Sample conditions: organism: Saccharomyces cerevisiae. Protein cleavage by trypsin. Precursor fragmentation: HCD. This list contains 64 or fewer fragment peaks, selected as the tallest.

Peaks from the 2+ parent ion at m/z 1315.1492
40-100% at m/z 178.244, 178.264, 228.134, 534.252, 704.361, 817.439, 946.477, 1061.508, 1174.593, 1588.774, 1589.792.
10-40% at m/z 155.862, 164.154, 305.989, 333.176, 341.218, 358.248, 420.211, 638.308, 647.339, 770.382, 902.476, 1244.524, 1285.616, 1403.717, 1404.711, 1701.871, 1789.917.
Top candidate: INLQGEDASLGQTQLDELGINSGEK [99%]
Mods: none
Molecular formula: C109H181N31O44
Theoretical neutral mass: 2628.2879 Da
Precursor mass error: -1.5 ppm
Matched intensity: 70%
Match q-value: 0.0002
Neutral mass: 2628.284 Da
Residues whose order the peaks leave open: I1-N2, Q4-D7, A8-S9, G11-Q12, T13-Q14, G23-K25
Assigned peaks: b2 (228.134) | y3 (333.176) | b3 (341.218) | y4 (420.211) | y5 (534.252) | b6-NH3 (638.308) | y6 (647.339) | y7 (704.361) | b7 (770.382) | y8 (817.439) | y9 (946.477) | y10 (1061.508) | y11 (1174.593) | y12-NH3 (1285.616) | y13 (1403.717) | y13 13C (1404.711) | y15 (1588.774) | y16 (1701.871)